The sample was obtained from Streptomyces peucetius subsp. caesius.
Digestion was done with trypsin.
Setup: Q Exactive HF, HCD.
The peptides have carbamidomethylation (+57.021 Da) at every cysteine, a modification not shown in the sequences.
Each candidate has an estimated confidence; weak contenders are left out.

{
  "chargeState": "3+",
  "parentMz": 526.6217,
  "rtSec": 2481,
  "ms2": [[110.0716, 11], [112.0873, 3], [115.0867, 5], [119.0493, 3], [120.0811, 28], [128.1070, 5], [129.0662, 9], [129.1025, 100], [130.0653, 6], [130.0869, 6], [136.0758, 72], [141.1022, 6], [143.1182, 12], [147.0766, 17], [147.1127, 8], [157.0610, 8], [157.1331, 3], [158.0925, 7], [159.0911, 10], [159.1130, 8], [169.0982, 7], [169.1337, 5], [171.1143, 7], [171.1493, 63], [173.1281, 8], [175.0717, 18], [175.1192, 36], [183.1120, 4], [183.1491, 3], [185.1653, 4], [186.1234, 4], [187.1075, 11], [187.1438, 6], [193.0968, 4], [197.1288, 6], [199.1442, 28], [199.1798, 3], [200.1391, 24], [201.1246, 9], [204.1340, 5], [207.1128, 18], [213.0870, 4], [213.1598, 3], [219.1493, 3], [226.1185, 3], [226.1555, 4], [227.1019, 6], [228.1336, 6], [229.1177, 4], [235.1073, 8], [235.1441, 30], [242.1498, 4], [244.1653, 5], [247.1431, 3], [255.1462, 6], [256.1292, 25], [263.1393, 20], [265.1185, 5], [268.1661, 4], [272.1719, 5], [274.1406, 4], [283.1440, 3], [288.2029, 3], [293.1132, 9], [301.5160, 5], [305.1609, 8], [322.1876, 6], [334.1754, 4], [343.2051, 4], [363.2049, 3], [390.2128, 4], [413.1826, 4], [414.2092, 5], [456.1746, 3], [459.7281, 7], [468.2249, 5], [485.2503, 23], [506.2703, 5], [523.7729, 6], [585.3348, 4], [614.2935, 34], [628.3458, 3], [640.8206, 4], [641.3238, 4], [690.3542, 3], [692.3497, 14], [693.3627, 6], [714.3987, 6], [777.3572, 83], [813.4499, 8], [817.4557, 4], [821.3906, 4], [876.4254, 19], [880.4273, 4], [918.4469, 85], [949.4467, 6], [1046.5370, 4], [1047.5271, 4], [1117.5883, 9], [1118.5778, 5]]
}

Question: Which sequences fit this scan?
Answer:
  VVVYAKPEWYAPR (99%)

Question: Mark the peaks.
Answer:
m/z 175.12: y1
m/z 272.17: y2
m/z 343.21: y3
m/z 506.27: y4
m/z 692.35: y5
m/z 821.39: y6
m/z 918.45: y7
m/z 459.73: y7^2
m/z 1046.54: y8
m/z 523.77: y8^2
m/z 1117.59: y9
m/z 640.82: y10^2
m/z 690.35: y11^2
m/z 199.14: b2
m/z 158.09: y1-NH3
m/z 255.15: y2-NH3
m/z 693.36: b12-H2O^2
m/z 171.15: a2
m/z 334.18: internal VYA
m/z 413.18: internal PEW
m/z 112.09: imm. R-NH3
m/z 136.08: imm. Y
m/z 159.09: imm. W
m/z 641.32: y10^2 isotope
Another precursor seems to contribute: SSVYEYFR/2 at m/z 525.75, with b2 175.07, b3 274.14, y2 322.19, y3 485.25, y4 614.29, y5 777.36, y6 876.43